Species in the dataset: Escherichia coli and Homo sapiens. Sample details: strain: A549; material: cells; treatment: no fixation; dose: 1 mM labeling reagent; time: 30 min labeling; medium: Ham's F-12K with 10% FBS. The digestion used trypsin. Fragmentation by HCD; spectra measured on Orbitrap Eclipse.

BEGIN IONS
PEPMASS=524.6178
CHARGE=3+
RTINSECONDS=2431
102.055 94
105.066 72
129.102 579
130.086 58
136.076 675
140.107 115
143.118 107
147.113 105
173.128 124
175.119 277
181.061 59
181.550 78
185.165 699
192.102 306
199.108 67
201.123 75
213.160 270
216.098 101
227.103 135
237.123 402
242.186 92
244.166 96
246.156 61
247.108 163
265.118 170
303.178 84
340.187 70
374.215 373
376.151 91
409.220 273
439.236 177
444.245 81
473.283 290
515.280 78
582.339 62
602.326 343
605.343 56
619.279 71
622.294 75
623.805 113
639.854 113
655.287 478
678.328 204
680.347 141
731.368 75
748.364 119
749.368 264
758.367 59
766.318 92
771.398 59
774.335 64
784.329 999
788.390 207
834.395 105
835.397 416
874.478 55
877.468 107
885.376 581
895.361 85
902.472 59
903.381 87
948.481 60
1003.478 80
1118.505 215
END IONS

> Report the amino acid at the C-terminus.
Arginine, R.

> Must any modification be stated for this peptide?
Yes, namely deamidation on N5.

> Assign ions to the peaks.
{"y1 +R": 175.119, "y2 +Q": 303.178, "y3 +A": 374.215, "y4 +V": 473.283, "y5 +E": 602.326, "y6 +E": 731.368, "y7 +G": 788.390, "y9 +SQ": 1003.478, "y10 +N[+0.9840]": 1118.505, "y11^2 +K": 623.805, "y12^2 +L": 680.347, "b2 +VI": 213.160, "a2": 185.165, "internal LKN[+0.9840]S": 444.245, "imm E": 102.055}

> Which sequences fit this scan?
1. VILKN[+0.9840]SQGEEVAQR (95%)